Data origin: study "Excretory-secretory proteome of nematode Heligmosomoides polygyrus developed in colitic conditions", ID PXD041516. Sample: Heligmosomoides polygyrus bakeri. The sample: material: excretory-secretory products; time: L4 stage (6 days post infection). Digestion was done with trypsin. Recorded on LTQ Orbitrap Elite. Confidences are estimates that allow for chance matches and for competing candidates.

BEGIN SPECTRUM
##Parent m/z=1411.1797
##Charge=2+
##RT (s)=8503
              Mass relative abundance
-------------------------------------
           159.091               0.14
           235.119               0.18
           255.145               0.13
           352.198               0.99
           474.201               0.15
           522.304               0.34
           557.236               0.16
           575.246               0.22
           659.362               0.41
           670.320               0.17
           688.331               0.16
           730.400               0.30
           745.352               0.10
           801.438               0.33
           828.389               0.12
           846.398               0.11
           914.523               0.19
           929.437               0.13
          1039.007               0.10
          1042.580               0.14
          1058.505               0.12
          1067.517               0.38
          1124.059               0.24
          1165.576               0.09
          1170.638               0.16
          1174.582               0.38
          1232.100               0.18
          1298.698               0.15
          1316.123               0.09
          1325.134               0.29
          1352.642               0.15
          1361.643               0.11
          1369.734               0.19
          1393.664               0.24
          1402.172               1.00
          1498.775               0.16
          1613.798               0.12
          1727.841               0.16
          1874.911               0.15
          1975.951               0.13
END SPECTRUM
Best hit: TAWDTLGTTFNDEAQQQLAAHGLPHV - 99%
Modifications: none
Mass error: -0.7 ppm
Intensity explained: 96%
Fragment assignments: imm W = 159.091 | internal PH = 235.119 | y2 = 255.145 | y3 = 352.198 | b4 = 474.201 | y5 = 522.304 | b5-H2O = 557.236 | b5 = 575.246 | y6 = 659.362 | b6-H2O = 670.320 | b6 = 688.331 | y7 = 730.400 | b7 = 745.352 | y8 = 801.438 | b8-H2O = 828.389 | b8 = 846.398 | y9 = 914.523 | b9-H2O = 929.437 | y19 2+ = 1039.007 | y10 = 1042.580 | y20-H2O 2+ = 1058.505 | y20 2+ = 1067.517 | y21 2+ = 1124.059 | y22-H2O 2+ = 1165.576 | y11 = 1170.638 | y22 2+ = 1174.582 | y23 2+ = 1232.100 | y12 = 1298.698 | y24-H2O 2+ = 1316.123 | y24 2+ = 1325.134 | b25 2+ = 1352.642 | y13 = 1369.734 | prec-H2O 2+ = 1402.172 | y14 = 1498.775 | y15 = 1613.798 | y16 = 1727.841 | y17 = 1874.911 | y18 = 1975.951